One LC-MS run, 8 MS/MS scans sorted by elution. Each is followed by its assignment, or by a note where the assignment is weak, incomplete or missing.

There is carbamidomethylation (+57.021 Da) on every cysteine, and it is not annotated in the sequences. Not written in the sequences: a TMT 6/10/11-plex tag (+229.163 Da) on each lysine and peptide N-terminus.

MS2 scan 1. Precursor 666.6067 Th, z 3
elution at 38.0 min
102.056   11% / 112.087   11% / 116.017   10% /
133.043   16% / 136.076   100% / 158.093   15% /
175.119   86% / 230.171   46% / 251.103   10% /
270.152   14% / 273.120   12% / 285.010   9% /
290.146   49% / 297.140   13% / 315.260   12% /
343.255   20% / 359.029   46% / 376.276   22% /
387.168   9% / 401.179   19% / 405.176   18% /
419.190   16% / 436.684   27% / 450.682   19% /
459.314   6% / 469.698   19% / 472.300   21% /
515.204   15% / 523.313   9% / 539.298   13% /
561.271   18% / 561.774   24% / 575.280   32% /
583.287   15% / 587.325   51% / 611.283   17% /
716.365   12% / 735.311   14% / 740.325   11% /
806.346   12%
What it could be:
#1 LEDECEYACGVEDR plus an aluminium ion in place of three protons (+23.958 Da), site not determined - probable, 90%
Taxon: Mus musculus
Fragment matches: imm(E) 102.056 | imm(R-NH3) 112.087 | imm(C(cam)) 133.043 | imm(Y) 136.076 | y1-NH3 158.093 | y1 175.119 | whole tag 230.171 | y2-NH3 273.120 | y2 290.146 | a1 315.260 | b1 343.255 | y3-H2O 401.179 | y3 419.190 | b2 472.300 | y5 575.280 | a3 583.287 | b3 611.283 | y6 735.311 | b4 740.325 | y7 806.346

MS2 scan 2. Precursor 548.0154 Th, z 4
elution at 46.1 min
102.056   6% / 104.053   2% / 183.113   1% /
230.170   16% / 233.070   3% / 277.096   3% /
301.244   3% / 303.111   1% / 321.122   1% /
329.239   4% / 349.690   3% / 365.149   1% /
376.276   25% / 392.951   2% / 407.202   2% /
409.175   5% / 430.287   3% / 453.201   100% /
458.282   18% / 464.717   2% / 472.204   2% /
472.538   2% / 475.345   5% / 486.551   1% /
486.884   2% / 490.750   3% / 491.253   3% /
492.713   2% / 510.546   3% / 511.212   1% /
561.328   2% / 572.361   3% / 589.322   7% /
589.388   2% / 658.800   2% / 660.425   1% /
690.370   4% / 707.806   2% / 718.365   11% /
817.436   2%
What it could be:
#1 VEMEVEVSEDDANVK plus a calcium ion in place of two protons (+37.947 Da), site not determined - probable, 90%
Taxon: Mus musculus
Fragment matches: imm(E) 102.056 | imm(M) 104.053 | whole tag 230.170 | a1 301.244 | b1 329.239 | y1 376.276 | y5²⁺ 407.202 | a2 430.287 | b2 458.282 | y6²⁺ 464.717 | y2 475.345 | a3 561.328 | y3-NH3 572.361 | b3 589.322 | y3 589.388 | y4 660.425 | a4 690.370 | b4 718.365 | b5 817.436

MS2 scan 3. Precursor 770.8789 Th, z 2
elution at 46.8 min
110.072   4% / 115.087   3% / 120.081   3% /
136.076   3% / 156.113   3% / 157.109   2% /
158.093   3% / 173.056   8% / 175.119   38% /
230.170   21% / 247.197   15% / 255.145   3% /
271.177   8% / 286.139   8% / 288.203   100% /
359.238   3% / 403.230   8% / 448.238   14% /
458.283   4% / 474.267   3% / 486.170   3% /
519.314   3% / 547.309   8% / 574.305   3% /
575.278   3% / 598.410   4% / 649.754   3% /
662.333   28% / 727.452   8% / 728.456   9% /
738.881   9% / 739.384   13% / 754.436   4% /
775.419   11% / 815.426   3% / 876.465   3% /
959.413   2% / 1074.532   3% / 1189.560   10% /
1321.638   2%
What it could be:
#1 W(+31.99)VDLTM(+15.99)DDIR - probable, 90%
Taxon: Mus musculus
Fragment matches: y1-H2O 157.109 | y1-NH3 158.093 | y1 175.119 | whole tag 230.170 | y2-NH3 271.177 | y2 288.203 | y3 403.230 | b1 448.238 | a2 519.314 | b2 547.309 | b3 662.333 | precursor-CH4SO²⁺ 738.881 | precursor-CH4SO²⁺ M+1 739.384 | b4 775.419 | y7-CH4SO 815.426 | b5 876.465 | b7-CH4SO 1074.532 | b8-CH4SO 1189.560

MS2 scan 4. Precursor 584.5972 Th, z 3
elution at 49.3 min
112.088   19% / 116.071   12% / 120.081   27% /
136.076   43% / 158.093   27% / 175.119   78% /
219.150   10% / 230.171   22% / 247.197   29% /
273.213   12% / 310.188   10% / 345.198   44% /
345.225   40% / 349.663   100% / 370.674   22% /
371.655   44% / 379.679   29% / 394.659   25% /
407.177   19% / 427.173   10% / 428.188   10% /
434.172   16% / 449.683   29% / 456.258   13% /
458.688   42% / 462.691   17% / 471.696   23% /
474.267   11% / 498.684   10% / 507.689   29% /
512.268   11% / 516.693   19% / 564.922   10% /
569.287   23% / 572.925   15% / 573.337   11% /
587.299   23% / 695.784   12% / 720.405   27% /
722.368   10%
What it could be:
#1 DQGGYEDFVEGLR with a calcium ion in place of two protons (+37.947 Da) (unlocalised) - probable, 90%
Taxon: Mus musculus
Fragment matches: imm(R-NH3) 112.088 | imm(F) 120.081 | imm(Y) 136.076 | y1-NH3 158.093 | y1 175.119 | whole tag 230.171 | b1 345.198 | y3 345.225 | y7-H2O²⁺ 428.188 | y4-H2O 456.258 | y4 474.267 | b3-H2O 512.268 | b4-H2O 569.287 | y5 573.337 | b4 587.299 | y12-NH3²⁺ 695.784 | y6 720.405

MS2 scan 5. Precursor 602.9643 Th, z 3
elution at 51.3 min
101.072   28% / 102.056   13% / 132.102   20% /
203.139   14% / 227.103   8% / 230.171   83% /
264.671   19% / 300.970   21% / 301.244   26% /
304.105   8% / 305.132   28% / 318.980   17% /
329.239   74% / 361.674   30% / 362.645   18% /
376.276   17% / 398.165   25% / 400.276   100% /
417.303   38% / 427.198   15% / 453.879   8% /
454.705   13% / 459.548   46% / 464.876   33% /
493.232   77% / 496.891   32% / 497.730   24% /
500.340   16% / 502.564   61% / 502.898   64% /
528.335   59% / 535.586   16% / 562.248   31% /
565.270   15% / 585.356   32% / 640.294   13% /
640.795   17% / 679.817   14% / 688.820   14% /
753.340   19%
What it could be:
#1 VAQGQGEGEVGPEVAL + a calcium ion in place of two protons (+37.947 Da) (site open) - possible, 40%
Fragment matches: imm(Q) 101.072 | imm(E) 102.056 | y1 132.102 | y2 203.139 | whole tag 230.171 | a1 301.244 | b1 329.239 | b2 400.276 | a3 500.340 | b3 528.335 | b4 585.356

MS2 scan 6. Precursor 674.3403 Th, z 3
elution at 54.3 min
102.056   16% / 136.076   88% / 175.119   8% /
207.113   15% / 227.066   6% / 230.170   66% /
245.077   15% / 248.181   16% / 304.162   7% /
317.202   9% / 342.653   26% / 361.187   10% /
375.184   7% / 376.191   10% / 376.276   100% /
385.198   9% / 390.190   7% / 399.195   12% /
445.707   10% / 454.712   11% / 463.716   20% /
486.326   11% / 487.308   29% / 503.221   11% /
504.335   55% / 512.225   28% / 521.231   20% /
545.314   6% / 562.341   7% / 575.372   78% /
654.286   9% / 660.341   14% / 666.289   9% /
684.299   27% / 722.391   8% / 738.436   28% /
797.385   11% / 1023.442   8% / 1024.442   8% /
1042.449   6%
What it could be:
#1 SIDDLEDELYAQK, carrying an aluminium ion in place of three protons (+23.958 Da) at an undetermined site - probable, 90%
Taxon: Mus musculus
Fragment matches: imm(E) 102.056 | imm(Y) 136.076 | int(ED-H2O) 227.066 | whole tag 230.170 | int(ED) 245.077 | b1 317.202 | y1 376.276 | y2-H2O 486.326 | y2-NH3 487.308 | y2 504.335 | b3 545.314 | y3 575.372 | b4-H2O 666.289 | b4 684.299 | y4 738.436 | b5 797.385 | b7-H2O 1023.442 | b7-H2O M+1 1024.442

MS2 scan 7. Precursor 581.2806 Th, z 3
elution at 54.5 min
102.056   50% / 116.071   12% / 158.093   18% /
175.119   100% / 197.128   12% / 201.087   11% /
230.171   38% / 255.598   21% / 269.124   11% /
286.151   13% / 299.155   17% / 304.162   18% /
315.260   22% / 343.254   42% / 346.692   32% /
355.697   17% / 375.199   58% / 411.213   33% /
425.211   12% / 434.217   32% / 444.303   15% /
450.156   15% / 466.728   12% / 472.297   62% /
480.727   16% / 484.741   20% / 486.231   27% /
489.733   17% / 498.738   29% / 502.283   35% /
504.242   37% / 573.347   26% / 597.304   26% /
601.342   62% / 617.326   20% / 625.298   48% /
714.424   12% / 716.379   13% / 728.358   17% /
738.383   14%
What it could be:
#1 IEELEEEIEAER with an aluminium ion in place of three protons (+23.958 Da) (unlocalised) - possible, 45%
#2 IEELEEELEAER plus an aluminium ion in place of three protons (+23.958 Da), site not determined - possible, 45%
The I/L forms fit the peaks equally well.
Fragment matches (top candidate): imm(E) 102.056 | y1-NH3 158.093 | y1 175.119 | int(EA) 201.087 | whole tag 230.171 | y2-H2O 286.151 | y2 304.162 | a1 315.260 | b1 343.254 | y3 375.199 | a2 444.303 | b2 472.297 | y4-H2O 486.231 | y4 504.242 | a3 597.304 | y5 617.326 | b3 625.298 | y6-H2O 728.358 | b4 738.383

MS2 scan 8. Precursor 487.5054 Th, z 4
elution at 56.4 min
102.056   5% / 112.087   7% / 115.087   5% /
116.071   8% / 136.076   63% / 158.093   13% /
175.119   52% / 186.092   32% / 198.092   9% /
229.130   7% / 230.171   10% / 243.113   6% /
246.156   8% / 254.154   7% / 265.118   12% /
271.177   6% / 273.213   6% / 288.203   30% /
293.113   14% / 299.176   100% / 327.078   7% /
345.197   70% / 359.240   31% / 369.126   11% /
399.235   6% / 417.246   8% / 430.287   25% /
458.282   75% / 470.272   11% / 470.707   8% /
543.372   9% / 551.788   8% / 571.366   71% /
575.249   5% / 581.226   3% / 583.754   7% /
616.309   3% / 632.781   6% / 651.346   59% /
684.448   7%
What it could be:
#1 DILIPPEGELDAELR and a calcium ion in place of two protons (+37.947 Da), position not fixed by the fragments - probable, 90%
Taxon: Mus musculus
Fragment matches: imm(E) 102.056 | imm(R-NH3) 112.087 | y1-NH3 158.093 | y1 175.119 | whole tag 230.171 | y2-NH3 271.177 | y2 288.203 | b1 345.197 | y3-H2O 399.235 | y3 417.246 | a2 430.287 | b2 458.282 | y4-H2O 470.272 | y8²⁺ 470.707 | a3 543.372 | b3 571.366 | y10²⁺ 583.754 | b4 684.448

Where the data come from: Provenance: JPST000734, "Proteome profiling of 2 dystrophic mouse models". Sample source (organism): Mus musculus. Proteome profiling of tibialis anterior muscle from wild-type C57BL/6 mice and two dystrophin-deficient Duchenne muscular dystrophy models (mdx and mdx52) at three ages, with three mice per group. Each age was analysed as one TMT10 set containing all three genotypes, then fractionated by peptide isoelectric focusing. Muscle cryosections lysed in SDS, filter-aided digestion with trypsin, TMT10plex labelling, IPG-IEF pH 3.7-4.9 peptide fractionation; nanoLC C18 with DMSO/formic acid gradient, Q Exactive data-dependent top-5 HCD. The sample: strain: C57BL/6 background; material: tibialis anterior muscle; health: mixed: healthy and Duchenne muscular dystrophy models; time: 80 weeks of age; multiplexed genotypes: wild type, mdx, mdx52 (3 mice each); fraction: IEF fraction 05. Digestion of the proteins employed trypsin. MS instrument: Q Exactive | fragmentation: HCD.